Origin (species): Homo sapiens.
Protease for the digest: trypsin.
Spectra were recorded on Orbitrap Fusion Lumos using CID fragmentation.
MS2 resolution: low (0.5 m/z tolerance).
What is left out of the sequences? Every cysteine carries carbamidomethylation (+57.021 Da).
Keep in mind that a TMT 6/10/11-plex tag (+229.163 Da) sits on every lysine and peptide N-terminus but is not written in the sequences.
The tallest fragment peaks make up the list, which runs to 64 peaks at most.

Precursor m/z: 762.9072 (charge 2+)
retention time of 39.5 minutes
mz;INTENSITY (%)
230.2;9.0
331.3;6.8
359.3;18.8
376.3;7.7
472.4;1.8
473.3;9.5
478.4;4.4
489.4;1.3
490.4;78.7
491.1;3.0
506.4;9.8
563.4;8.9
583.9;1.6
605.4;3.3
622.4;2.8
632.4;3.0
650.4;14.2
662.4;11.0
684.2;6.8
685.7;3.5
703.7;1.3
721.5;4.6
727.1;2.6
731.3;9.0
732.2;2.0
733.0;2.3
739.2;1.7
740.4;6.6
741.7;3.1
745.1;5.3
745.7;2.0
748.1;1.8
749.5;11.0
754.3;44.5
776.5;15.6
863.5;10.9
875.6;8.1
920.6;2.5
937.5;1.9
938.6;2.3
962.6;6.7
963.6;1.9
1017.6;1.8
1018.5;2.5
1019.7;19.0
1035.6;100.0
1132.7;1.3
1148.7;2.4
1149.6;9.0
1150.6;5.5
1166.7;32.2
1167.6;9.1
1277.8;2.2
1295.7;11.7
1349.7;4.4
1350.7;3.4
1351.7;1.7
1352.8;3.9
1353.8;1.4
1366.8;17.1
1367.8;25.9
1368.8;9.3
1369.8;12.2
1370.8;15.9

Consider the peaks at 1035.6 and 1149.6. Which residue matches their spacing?
The two peaks differ by 114.0; this matches asparagine (N), residue mass 114.0.

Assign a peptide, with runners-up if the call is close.
EFGSVNGDNK [99%]

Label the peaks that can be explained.
1035.6 b8 | 490.4 y2 | 754.3 precursor-H2O++ | 1166.7 y9 | 1019.7 y8 | 359.3 b1 | 776.5 y5 | 650.4 b4 | 662.4 y4 | 749.5 b5 | 863.5 b6 | 506.4 b2 | 473.3 y2-NH3 | 1167.6 y9 isotope | 1149.6 b9 | 563.4 b3 | 875.6 y6 | 376.3 y1 | 331.3 a1 | 962.6 y7 | 1150.6 b9 isotope | 721.5 a5 | 478.4 a2 | 605.4 y3 | 632.4 b4-H2O | 622.4 a4 | 1018.5 b8-NH3 | 920.6 b7 | 1148.7 y9-H2O | 963.6 y7 isotope | 1017.6 b8-H2O

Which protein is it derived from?
Kinesin light chain 2 (KLC2, Q9H0B6), residues 400 to 409.